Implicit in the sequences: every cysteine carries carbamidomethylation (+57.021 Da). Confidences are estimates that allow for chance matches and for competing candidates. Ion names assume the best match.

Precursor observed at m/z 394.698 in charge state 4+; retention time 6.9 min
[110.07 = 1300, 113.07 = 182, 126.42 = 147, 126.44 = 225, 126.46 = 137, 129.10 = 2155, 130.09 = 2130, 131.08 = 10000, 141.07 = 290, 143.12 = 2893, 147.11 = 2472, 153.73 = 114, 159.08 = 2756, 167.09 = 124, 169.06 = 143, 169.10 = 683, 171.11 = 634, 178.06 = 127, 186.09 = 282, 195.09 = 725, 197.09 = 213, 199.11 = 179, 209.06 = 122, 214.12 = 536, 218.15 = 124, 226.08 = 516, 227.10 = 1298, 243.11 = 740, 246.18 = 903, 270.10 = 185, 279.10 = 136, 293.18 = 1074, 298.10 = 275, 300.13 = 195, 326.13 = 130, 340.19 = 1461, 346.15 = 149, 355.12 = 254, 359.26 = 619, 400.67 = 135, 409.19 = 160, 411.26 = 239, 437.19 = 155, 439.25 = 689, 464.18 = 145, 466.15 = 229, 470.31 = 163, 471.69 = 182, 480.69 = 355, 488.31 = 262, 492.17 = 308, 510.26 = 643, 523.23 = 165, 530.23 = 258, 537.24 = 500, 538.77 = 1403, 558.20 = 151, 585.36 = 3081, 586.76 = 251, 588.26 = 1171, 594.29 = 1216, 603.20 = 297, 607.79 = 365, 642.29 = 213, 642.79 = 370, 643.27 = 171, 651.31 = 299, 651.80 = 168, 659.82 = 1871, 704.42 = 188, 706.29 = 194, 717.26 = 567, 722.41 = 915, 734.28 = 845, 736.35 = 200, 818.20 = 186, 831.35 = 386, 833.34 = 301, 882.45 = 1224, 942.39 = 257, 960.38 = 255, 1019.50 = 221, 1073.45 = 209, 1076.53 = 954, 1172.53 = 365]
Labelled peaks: y1 147.11, y2 246.18, y3 359.26, y4 488.31, y5 585.36, y5²⁺ 293.18, y6 722.41, y7 882.45, y8 1019.50, y8²⁺ 510.26, y9 1076.53, y9²⁺ 538.77, y11²⁺ 659.82, b2 159.08, y1-H2O 129.10, y1-NH3 130.09, y4-H2O 470.31, y6-H2O 704.42, y10-NH3²⁺ 594.29, y11-NH3²⁺ 651.31, y13-NH3²⁺ 736.35, b2-H2O 141.07, a2 131.08, int. AV-CO 143.12, int. GH-CO 167.09, int. AV 171.11, int. QG 186.09, int. GH 195.09, int. PE-CO 199.11, int. VN 214.12, int. PE 227.10, int. NQ 243.11, int. HC-CO 270.10, int. HC 298.10, int. NQG 300.13, int. PEL 340.19, int. GHC 355.12, int. NQGH 437.19, int. PELV 439.25, int. GHCH 492.17, imm(H) 110.07
Proposed sequence: SAVNQGHCHPELVK
Chance of being right: 99%
Monoisotopic mass: 1574.7624 Da
Cleavages seen: 11 of 13
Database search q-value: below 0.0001
From protein: Ornithine aminotransferase (SMACR_02234, A0A8S8ZBE3)
Protein positions: 78-91
Measured neutral mass: 1574.763 Da
Termini: one end was not made by the enzyme
Stretches of unproven order: S1-A2, N4-Q5

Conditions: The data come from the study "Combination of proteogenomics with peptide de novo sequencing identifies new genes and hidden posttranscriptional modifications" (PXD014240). The sample was obtained from Sordaria macrospora. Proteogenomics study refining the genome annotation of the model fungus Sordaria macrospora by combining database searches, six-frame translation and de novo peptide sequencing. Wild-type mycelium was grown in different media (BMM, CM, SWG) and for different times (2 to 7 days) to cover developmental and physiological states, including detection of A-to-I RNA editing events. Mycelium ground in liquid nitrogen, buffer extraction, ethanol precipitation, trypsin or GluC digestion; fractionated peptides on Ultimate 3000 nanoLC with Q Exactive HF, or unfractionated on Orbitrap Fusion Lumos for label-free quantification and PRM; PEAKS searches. Sample details: strain: R19027 (wild type); genotype: wild type; genome: PRJNA391581; material: mycelium; time: 7 days; medium: BMM liquid medium; method: trypsin digestion, pH 8. Cleaved with trypsin.